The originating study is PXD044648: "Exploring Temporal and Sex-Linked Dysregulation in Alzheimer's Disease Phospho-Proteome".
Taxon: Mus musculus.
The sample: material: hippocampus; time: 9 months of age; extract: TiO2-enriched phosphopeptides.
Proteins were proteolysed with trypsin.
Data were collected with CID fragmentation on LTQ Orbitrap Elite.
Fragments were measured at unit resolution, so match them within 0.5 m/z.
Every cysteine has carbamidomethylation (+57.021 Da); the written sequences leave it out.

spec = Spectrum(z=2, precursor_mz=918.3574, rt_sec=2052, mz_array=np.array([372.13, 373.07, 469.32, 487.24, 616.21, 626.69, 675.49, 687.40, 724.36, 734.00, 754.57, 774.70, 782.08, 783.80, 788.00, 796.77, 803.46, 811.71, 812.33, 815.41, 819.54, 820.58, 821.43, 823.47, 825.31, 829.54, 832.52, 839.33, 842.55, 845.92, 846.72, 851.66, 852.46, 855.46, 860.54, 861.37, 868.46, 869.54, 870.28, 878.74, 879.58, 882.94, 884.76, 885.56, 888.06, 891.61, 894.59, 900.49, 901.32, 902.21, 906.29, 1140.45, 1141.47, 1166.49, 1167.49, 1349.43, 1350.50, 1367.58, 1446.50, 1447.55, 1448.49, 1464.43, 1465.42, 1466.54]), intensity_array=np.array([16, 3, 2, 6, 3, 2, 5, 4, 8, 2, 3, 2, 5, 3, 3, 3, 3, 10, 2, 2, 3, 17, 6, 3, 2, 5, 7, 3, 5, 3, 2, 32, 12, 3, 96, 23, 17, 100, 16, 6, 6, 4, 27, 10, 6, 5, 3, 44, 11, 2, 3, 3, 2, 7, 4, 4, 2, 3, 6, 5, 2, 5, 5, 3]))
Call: ATTDNS[Phospho]PS[Phospho]SKAEDGPAK (favoured, 65%) or ATTDNS[Phospho]PSS[Phospho]KAEDGPAK (outside chance, 30%)
Source protein: Neuromodulin (Gap43, P06837)
Residues: 137-153
Measured neutral mass: 1834.700 Da
Fragment ions, taking the likeliest candidate: [(372.13, "y4+"), (373.07, "y4+ 13C"), (469.32, "y5-H2O+"), (487.24, "y5+"), (616.21, "y6+"), (687.40, "y7+"), (815.41, "y8+"), (869.54, "parent-H3PO4++"), (882.94, "y16++"), (906.29, "a8+"), (1166.49, "y11+"), (1167.49, "y11+ 13C"), (1349.43, "b12+"), (1350.50, "b12+ 13C"), (1446.50, "b13-H2O+"), (1464.43, "b13+"), (1465.42, "b13+ 13C")]